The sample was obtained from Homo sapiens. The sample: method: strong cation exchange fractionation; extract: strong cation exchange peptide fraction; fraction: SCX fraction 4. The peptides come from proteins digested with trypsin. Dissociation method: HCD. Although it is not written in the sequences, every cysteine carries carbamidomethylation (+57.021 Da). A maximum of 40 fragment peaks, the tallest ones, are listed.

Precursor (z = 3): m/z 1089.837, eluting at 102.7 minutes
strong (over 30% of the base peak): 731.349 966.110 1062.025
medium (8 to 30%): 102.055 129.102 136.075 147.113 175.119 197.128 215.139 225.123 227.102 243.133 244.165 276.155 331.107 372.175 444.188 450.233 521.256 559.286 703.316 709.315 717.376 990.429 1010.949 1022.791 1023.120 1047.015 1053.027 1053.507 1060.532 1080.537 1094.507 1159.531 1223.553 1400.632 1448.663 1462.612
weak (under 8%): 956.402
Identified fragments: {"147.113": "y1 +K", "276.155": "y2 +E", "521.256": "y5 +SSA", "717.376": "y7 +PV", "1094.507": "y19 2+", "1448.663": "y25 2+", "966.110": "y25 3+", "243.133": "b2 +EL", "372.175": "b3 +E", "129.102": "y1-H2O", "225.123": "b2-H2O", "1159.531": "b10-H2O", "102.055": "a1", "215.139": "a2", "709.315": "int PPEQQE"}
Peptide call: ELEPPEQQEPGERQEPSMSWWPVSSAEK, strong
Modifications: none
Formula: C142H211N37O50S
Calculated mass: 3266.4826 Da
Matched intensity: 48%
Bonds covered: 7 of 27
Observed mass: 3266.489 Da
Order not fixed by the main ion series: E1-L2, P4-E9, P10-W21, P22-V23, S24-A26